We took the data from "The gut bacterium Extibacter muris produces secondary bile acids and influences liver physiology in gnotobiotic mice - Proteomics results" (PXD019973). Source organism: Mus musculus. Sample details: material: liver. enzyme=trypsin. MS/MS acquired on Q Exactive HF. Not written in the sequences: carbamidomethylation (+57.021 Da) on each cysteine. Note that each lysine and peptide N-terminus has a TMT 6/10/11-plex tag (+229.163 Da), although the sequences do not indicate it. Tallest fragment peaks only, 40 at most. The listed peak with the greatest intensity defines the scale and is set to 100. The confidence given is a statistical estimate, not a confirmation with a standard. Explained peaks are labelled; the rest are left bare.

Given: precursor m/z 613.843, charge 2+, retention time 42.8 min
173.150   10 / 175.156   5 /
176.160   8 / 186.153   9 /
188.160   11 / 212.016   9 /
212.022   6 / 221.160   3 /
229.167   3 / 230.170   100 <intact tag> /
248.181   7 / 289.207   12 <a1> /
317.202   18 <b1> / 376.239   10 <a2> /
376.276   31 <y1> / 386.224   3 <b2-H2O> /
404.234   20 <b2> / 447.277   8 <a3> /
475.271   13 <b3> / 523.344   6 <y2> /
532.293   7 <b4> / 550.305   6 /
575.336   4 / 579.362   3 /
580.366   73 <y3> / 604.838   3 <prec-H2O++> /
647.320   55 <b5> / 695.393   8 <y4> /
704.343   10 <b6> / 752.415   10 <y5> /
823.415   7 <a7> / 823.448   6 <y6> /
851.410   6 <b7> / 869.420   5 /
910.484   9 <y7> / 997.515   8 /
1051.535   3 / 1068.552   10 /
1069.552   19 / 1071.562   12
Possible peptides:
1. SSAGDGFK (99%)
PTMs: only the fixed ones
Chemical formula: C48[13C]8H89N11[15N]2O17
Calculated monoisotopic mass: 1225.6708 Da
Explained intensity: 75%
Source protein: Sterol carrier protein 2 (Scp2, P32020)
Residues: 425-432
Precursor neutral mass: 1225.671 Da
Peptide ends: one end was not made by the enzyme
Residues the ladder does not order: none